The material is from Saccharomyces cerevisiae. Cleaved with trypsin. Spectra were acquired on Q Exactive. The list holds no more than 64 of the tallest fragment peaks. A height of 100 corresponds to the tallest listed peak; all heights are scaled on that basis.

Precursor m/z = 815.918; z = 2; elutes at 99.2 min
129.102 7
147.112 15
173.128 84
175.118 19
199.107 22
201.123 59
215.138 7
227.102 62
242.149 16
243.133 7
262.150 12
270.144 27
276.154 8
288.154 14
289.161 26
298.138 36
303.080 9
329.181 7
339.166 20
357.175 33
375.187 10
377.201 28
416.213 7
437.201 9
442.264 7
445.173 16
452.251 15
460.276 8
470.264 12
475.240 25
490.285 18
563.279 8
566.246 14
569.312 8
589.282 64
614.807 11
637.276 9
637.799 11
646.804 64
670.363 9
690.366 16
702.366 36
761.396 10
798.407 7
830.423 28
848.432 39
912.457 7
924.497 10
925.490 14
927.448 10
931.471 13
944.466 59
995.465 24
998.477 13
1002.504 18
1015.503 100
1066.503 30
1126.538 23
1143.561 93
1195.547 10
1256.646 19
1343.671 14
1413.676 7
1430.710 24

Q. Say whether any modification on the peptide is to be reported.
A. No, none.

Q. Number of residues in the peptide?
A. 14 amino acid residues.

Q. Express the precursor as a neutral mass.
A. Result 1629.821 Da; calc: (m/z − 1.00728) × 2.

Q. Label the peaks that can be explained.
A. 173.128: a2, 175.118: y1, 201.123: b2, 242.149: LQ internal, 270.144: b3-H2O, 288.154: b3, 289.161: y2, 329.181: SLQ internal, 357.175: b4-H2O, 375.187: b4, 416.213: SSLQ internal, 470.264: b5-H2O, 475.240: y3, 589.282: y4, 702.366: y5, 830.423: y6, 927.448: y7-NH3, 944.466: y7, 998.477: y8-NH3, 1015.503: y8, 1126.538: y9-NH3, 1143.561: y9, 1256.646: y10, 1343.671: y11, 1413.676: y12-NH3, 1430.710: y12

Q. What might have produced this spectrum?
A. SISSLQANQINWNR
How sure: 99%

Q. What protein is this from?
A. General negative regulator of transcription subunit 1 (CDC39, P25655), residues 243 to 256.